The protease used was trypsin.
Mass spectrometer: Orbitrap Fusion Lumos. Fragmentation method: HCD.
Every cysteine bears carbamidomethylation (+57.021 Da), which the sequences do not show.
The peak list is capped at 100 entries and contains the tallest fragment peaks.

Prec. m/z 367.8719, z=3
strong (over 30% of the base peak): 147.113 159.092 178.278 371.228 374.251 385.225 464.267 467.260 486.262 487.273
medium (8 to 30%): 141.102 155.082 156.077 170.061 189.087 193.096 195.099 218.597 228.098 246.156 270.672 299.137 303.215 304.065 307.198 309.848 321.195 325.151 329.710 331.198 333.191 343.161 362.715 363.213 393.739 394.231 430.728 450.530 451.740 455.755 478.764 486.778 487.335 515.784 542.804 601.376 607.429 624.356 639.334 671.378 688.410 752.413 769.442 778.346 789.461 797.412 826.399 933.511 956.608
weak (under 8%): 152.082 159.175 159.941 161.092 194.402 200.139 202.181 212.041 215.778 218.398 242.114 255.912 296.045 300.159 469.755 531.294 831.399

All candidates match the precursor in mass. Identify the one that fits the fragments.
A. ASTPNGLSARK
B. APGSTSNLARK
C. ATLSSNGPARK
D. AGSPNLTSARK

The answer is B, APGSTSNLARK. For the b and y ions, the match counts are 4 for A, 10 for B, 4 for C and 6 for D.

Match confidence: very high
Assigned peaks: 141.102: a2, 147.113: y1, 242.114: PGS internal, 303.215: y2, 343.161: PGST internal, 374.251: y3, 467.260: y9^2+, 487.335: y4, 515.784: y10^2+, 601.376: y5, 671.378: y6-NH3, 688.410: y6, 789.461: y7, 933.511: y9